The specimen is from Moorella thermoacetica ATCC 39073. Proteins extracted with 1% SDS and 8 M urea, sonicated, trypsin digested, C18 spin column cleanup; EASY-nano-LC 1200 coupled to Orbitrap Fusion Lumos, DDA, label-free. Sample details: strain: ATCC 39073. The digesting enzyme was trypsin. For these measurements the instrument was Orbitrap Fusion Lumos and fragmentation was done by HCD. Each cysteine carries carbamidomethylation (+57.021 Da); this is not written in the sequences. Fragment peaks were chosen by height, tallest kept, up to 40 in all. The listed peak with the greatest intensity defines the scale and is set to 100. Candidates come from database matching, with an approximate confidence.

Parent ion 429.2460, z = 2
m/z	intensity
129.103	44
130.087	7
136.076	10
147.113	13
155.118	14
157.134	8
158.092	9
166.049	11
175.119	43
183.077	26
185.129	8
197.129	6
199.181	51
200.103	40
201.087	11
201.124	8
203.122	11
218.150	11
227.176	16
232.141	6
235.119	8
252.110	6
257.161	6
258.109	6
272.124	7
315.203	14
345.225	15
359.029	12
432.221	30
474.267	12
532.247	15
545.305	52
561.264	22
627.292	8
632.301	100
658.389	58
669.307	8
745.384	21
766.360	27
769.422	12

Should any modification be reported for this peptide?
Negative.

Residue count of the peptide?
Its length is 8 residues.

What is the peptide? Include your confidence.
AQIAEAVR (almost certain, 99%)

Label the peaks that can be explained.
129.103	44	?
130.087	7	?
136.076	10	?
147.113	13	?
155.118	14	?
157.134	8	?
158.092	9	y1-17
166.049	11	?
175.119	43	y1
183.077	26	b2-17
185.129	8	?
197.129	6	?
199.181	51	?
200.103	40	b2
201.087	11	?
201.124	8	?
203.122	11	?
218.150	11	?
227.176	16	?
232.141	6	?
235.119	8	?
252.110	6	?
257.161	6	y2-17
258.109	6	?
272.124	7	AEA internal
315.203	14	?
345.225	15	y3
359.029	12	?
432.221	30	?
474.267	12	y4
532.247	15	?
545.305	52	y5
561.264	22	?
627.292	8	?
632.301	100	?
658.389	58	y6
669.307	8	?
745.384	21	?
766.360	27	?
769.422	12	y7-17

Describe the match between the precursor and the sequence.
We calculate m/z 429.2456, so the error is +0.9 ppm.

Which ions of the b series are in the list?
b2.

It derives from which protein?
SLH domain-containing protein (Moth_0656, Q2RKQ5), residues 100 to 107; it is shared, with other genes numbering 2.